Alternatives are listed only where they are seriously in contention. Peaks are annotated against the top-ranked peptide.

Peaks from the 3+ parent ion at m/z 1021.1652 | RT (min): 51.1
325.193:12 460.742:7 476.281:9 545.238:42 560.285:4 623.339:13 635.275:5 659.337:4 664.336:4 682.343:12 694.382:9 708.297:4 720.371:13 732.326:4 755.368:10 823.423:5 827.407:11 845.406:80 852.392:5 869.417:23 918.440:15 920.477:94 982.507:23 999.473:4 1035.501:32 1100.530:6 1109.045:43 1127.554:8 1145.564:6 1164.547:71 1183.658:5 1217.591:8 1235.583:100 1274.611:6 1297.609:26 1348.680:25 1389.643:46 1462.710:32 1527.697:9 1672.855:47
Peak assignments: y5 = 623.34, y6 +A = 694.38, y7 +E = 823.42, y8 +P = 920.48, y8(2+) = 460.74, y9 +D = 1035.50, y10 +E = 1164.55, y11 +A = 1235.58, y12 +L = 1348.68, y13 +N = 1462.71, y15 +PL = 1672.86, y21(2+) = 1109.05, b7 = 682.34, b8 +Y = 845.41, b10 +PG = 999.47, b13 +GAF = 1274.61, b14 +D = 1389.64, y21-17(2+) = 1100.53, b7-18 = 664.34, internal-PGGAFD = 545.24
Putative peptide: GEGLDPLYPGGAFDPLNLAEDPEAFSELK 99%
Modified residues: none | Chemical formula: C139H205N31O47 | Theoretical neutral mass: 3060.4604 Da | Mass error: +4.4 ppm | Matched intensity: 77% | Bonds covered: 14 of 28 | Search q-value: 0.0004 | Precursor neutral mass: 3060.474 Da

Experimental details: The sample analysed here came from Arabidopsis thaliana. The digesting enzyme was trypsin. Note that the instrument was Q Exactive.